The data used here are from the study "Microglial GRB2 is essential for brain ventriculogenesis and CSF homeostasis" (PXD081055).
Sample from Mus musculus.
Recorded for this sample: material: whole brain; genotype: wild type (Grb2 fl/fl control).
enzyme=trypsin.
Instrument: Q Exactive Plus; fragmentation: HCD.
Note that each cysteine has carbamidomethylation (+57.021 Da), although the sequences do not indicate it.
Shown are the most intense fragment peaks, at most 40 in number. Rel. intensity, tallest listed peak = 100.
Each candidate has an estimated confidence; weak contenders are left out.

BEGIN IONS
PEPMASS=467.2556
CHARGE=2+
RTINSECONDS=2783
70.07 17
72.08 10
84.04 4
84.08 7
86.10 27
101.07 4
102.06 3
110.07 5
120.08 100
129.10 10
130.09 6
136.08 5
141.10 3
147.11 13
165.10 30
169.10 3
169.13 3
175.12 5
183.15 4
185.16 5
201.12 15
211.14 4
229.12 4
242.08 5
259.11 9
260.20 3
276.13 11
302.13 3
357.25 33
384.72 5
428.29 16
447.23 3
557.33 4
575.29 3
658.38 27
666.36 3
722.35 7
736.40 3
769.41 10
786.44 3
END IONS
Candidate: FQTEAPLK (very strong)
PTMs: none | Theoretical neutral mass: 932.4967 Da | Mass error: -0.1 ppm | Share of listed intensity explained: 76% | Protein match: Calcium-transporting ATPase (Atp2b4, E9Q828) | Residues: 1111-1118 | Species: Mus musculus | Order not fixed by the main ion series: none
Identified fragments:
* 70.07 = imm. P
* 84.04 = imm. E-H2O
* 84.08 = imm. K-NH3
* 86.10 = imm. L/I
* 101.07 = imm. Q
* 102.06 = imm. E
* 120.08 = imm. F
* 129.10 = y1-H2O
* 130.09 = y1-NH3
* 141.10 = int(AP-CO)
* 147.11 = y1
* 169.10 = int(AP)
* 183.15 = int(PL-CO)
* 211.14 = int(PL)
* 259.11 = b2-NH3
* 260.20 = y2
* 276.13 = b2
* 302.13 = int(TEA)
* 357.25 = y3
* 384.72 = y7-H2O++
* 428.29 = y4
* 557.33 = y5
* 658.38 = y6
* 769.41 = y7-NH3
* 786.44 = y7